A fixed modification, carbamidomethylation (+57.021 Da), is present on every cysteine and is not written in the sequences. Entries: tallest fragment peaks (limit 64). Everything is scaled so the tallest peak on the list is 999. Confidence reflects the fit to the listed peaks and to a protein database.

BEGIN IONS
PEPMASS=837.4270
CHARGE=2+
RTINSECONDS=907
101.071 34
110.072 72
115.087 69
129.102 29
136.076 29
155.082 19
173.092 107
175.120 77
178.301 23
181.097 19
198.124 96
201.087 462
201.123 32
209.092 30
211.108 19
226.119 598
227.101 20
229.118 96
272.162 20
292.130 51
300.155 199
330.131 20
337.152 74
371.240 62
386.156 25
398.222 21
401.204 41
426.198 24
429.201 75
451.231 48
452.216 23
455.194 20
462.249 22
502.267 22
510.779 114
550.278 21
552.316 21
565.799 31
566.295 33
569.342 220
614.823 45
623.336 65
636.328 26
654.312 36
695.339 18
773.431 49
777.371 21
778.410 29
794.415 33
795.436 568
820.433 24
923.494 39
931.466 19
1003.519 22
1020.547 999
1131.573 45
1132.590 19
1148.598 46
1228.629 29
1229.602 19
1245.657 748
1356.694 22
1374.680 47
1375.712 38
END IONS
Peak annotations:
imm(Q) 101.07
a2+ 173.09
y1+ 175.12
int(PQ-CO) 198.12
b2+ 201.09
int(EV-CO) 201.12
int(EP-H2O) 209.09
int(EV-H2O) 211.11
int(PQ) 226.12
int(EP) 227.10
int(EV) 229.12
a3+ 272.16
b3+ 300.16
y3+ 371.24
y7++ 398.22
a4+ 401.20
b4+ 429.20
int(PQPQ) 451.23
int(EPQP) 452.22
y8++ 462.25
y9-NH3++ 502.27
y9++ 510.78
y5-NH3+ 552.32
y10-H2O++ 565.80
y10-NH3++ 566.30
y5+ 569.34
y11-NH3++ 614.82
y11++ 623.34
b6+ 654.31
y7-NH3+ 778.41
y7+ 795.44
y8+ 923.49
y9-NH3+ 1003.52
y9+ 1020.55
y10-NH3+ 1131.57
y10+ 1148.60
y11-NH3+ 1228.63
y11+ 1245.66
y12-H2O+ 1356.69
Ranking:
1) AEVEPQPQPEPTPVR	99%
Mods: none
Chemical formula: C73H116N20O25
Calculated mass: 1672.8420 Da
Error: -1.6 ppm
Share of listed intensity explained: 87%
Bonds covered: 10 of 14
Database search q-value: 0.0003
Protein: Glyceraldehyde-3-phosphate dehydrogenase, testis-specific (GAPDHS, O14556)
Residues: 34-48
Taxon: Homo sapiens
Precursor neutral mass: 1672.839 Da

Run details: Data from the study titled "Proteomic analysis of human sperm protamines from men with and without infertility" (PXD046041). Organism(s): Homo sapiens. Experimental condition: material: sperm; extract: acid-extracted protamines, gel bands of protamine 1 and 2. The digesting enzyme was trypsin. Instrument of acquisition: Orbitrap Fusion Lumos.